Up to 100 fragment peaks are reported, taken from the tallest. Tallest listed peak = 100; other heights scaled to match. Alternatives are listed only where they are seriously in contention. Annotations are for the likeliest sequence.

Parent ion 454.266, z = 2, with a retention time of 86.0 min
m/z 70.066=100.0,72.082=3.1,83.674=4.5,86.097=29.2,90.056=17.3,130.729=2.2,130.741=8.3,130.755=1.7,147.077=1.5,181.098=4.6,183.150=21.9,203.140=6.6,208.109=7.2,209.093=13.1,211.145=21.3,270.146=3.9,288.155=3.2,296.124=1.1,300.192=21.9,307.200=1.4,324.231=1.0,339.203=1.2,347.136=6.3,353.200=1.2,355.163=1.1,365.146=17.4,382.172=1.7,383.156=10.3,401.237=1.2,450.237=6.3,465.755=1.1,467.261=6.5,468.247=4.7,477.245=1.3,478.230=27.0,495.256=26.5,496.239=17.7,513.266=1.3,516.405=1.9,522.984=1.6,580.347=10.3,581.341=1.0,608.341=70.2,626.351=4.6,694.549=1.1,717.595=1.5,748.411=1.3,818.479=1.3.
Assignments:
- 70.066: Imm-P
- 608.341: b6
- 86.097: Imm-L/I
- 183.150: a2
- 300.192: y3
- 211.145: b2
- 90.056: y1
- 580.347: a6
- 203.140: y2
- 270.146: int APT
- 818.479: b8
- 401.237: y4
- 339.203: b3
Suggested sequence: PLQAPTPLA
Probability correct: 0.99
Calculated mass: 906.5175 Da
Protein match: Eukaryotic translation initiation factor 4 gamma 1 (EIF4G1, Q04637)
Observed mass: 906.517 Da
Residues the ladder does not order: P1-L2, A4-P5

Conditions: Sample from Homo sapiens. Enzyme: none (no digestion step). Mass spectrometer: Q Exactive HF.